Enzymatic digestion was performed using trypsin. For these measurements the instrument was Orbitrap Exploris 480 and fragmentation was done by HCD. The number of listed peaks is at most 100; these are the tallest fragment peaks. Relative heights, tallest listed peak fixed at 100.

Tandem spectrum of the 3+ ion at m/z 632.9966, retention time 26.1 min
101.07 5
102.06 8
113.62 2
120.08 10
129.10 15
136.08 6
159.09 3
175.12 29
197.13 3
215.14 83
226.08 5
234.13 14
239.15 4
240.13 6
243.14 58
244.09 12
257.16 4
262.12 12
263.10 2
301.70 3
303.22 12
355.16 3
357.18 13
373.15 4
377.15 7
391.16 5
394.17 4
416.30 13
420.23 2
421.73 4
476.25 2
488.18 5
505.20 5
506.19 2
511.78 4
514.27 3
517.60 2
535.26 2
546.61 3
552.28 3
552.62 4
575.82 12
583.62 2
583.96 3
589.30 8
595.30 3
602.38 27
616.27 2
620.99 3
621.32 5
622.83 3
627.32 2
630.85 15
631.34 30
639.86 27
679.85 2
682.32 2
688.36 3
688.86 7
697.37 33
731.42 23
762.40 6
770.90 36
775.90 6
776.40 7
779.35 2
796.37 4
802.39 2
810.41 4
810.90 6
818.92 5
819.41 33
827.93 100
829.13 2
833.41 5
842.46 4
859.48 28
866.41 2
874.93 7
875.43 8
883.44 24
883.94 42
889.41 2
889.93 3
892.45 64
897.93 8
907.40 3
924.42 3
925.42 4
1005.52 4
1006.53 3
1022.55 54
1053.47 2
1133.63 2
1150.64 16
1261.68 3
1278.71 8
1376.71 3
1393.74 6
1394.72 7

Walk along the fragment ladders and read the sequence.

The precursor appears at m/z 632.9966 with charge 3+; its neutral mass is 1895.968 Da.

Starting from water plus a proton (19.018), the y series reads from the C-terminus:
y1 175.12: +156.10 = R
y2 303.22: +128.10 = K
y3 416.30: +113.08 = L/I
y4 602.38: +186.08 = W
y5 731.42: +129.04 = E
y6 859.48: +128.06 = Q
y7 1022.55: +163.07 = Y
y8 1150.64: +128.09 = K
y9 1278.71: +128.07 = Q
y10 1393.74: +115.03 = D
End of the y ladder to MH+: 503.24 = a gap that this step does not resolve

b ions in order from the N-terminus, measured from a proton (1.007):
b2 243.14: +242.13 = a gap that fits E + L/I, or K + N (order open)
b3 357.18: +114.04 = N
b 875.43: +518.25 = a gap that this step does not resolve

b 357.18 plus y 1393.74 differs from the neutral mass plus two protons by 147.06 = F

That gives <gap 242.13>NFDQKYQEWLKR; these steps do not settle the rest. Leu and Ile weigh the same, so both are written L.

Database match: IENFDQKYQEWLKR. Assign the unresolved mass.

Gap 242.13 -> IE (242.127)
Total: 1895.953 Da calculated, 1895.968 Da from the precursor.

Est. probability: 99%
What each peak is: 101.07: imm(Q); 102.06: imm(E); 120.08: imm(F); 136.08: imm(Y); 159.09: imm(W); 175.12: y1; 215.14: a2; 226.08: EN-H2O internal; 234.13: NF-CO internal; 243.14: b2; 244.09: EN internal; 257.16: QK internal; 262.12: NF internal; 301.70: y4^2; 303.22: y2; 357.18: b3; 373.15: ENF-H2O internal; 377.15: NFD internal; 391.16: ENF internal; 416.30: y3; 420.23: QKY internal; 421.73: y6-NH3^2; 506.19: ENFD internal; 511.78: y7^2; 514.27: y11^3; 535.26: DQKY internal; 552.28: y12^3; 552.62: y12^3+i; 575.82: y8^2; 595.30: y13^3; 602.38: y4; 627.32: precursor-NH3^3; 630.85: y9-H2O^2; 631.34: y9-NH3^2; 639.86: y9^2; 688.36: y10-H2O^2; 688.86: y10-NH3^2; 697.37: y10^2; 731.42: y5; 762.40: y11-NH3^2; 770.90: y11^2; 818.92: y12-H2O^2; 819.41: y12-NH3^2; 827.93: y12^2; 842.46: y6-NH3; 859.48: y6; 875.43: b7; 883.44: y13-H2O^2; 883.94: y13-NH3^2; 892.45: y13^2; 1005.52: y7-NH3; 1022.55: y7; 1150.64: y8; 1261.68: y9-NH3; 1278.71: y9; 1376.71: y10-NH3; 1393.74: y10